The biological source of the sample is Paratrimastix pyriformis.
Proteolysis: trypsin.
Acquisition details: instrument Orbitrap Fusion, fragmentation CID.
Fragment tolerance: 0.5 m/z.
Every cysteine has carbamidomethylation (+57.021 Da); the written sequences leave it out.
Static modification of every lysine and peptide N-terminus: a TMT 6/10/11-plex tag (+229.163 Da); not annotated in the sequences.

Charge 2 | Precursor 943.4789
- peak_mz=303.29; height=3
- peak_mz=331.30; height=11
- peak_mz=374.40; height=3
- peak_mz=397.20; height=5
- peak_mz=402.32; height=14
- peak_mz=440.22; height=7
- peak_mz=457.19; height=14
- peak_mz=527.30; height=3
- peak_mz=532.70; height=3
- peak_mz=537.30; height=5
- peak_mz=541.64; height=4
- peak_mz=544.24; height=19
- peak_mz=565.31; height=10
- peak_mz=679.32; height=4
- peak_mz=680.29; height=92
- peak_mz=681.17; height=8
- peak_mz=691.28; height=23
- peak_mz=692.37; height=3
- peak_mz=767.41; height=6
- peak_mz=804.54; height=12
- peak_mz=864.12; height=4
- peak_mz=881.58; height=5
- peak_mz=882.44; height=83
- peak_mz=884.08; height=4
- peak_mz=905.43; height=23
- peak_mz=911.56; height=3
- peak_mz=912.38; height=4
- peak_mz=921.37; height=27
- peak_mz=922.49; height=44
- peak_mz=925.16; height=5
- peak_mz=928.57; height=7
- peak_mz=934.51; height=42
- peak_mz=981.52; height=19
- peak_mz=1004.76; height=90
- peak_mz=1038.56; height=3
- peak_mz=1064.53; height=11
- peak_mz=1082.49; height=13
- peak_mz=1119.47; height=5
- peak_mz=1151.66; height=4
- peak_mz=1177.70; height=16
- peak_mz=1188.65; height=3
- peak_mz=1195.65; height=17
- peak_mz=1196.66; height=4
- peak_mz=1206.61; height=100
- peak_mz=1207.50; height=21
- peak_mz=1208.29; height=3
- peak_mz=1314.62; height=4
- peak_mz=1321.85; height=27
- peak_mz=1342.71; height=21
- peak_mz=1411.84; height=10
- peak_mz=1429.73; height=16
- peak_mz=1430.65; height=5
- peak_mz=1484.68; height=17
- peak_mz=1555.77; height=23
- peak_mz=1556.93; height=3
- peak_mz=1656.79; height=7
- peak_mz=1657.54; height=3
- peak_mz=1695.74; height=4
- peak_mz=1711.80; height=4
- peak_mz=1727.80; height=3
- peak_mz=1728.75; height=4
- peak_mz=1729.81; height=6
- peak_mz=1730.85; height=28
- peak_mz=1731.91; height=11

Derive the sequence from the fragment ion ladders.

Precursor neutral mass is 1884.943 Da (m/z 943.4789, charge state 2+).

Stepping through the y ions from the C-terminus, beginning from water plus a proton (19.018):
y? 457.19: +438.17 = an unassigned stretch
y? 544.24: +87.05 = S
y? 691.28: +147.04 = F
y? 804.54: +113.26 = L/I
y? 905.43: +100.89 = T
y? 1004.76: +99.33 = V
y? 1119.47: +114.71 = D
y? 1206.61: +87.14 = S
y? 1321.85: +115.24 = D
y? 1484.68: +162.83 = Y
y? 1555.77: +71.09 = A
From: last y ion; to: whole peptide (MH+); difference: 330.18 = T with the terminal +229.16

b series read N-terminus first; origin at a proton (1.007):
b1 331.30: +330.29 = T with the terminal +229.16
b2 402.32: +71.02 = A
b3 565.31: +162.99 = Y
b4 680.29: +114.98 = D
b5 767.41: +87.12 = S
b6 882.44: +115.03 = D
b7 981.52: +99.08 = V
b8 1082.49: +100.97 = T
b9 1195.65: +113.16 = L/I
b10 1342.71: +147.06 = F
b11 1429.73: +87.02 = S
b? 1711.80: +282.07 = an unassigned stretch
Difference between MH+ less water and the last b ion: 156.14 = R

These steps get as far as TAYDSDVTLFS(282.07 Da)R, leaving the gaps open. Read L as L or I.

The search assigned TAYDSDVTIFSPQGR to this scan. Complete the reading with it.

- PQG: calculated 282.133, observed 282.07
Total: 1884.942 Da calculated, 1884.943 Da from the precursor.

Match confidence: secure, 99%
Peaks accounted for: 457.19 y4 | 544.24 y5 | 691.28 y6 | 804.54 y7 | 905.43 y8 | 1004.76 y9 | 1119.47 y10 | 1206.61 y11 | 1321.85 y12 | 1484.68 y13 | 1555.77 y14 | 331.30 b1 | 402.32 b2 | 565.31 b3 | 680.29 b4 | 767.41 b5 | 882.44 b6 | 981.52 b7 | 1082.49 b8 | 1195.65 b9 | 1342.71 b10 | 1429.73 b11 | 1711.80 b14 | 440.22 y4-NH3 | 527.30 y5-NH3 | 1188.65 y11-H2O | 1064.53 b8-H2O | 1177.70 b9-H2O | 1411.84 b11-H2O | 303.29 a1 | 374.40 a2 | 537.30 a3 | 1314.62 a10 | 934.51 precursor-H2O^2+ | 681.17 b4 iso1 | 692.37 y6 iso1 | 1196.66 b9 iso1 | 1207.50 y11 iso1 | 1430.65 b11 iso1 | 1556.93 y14 iso1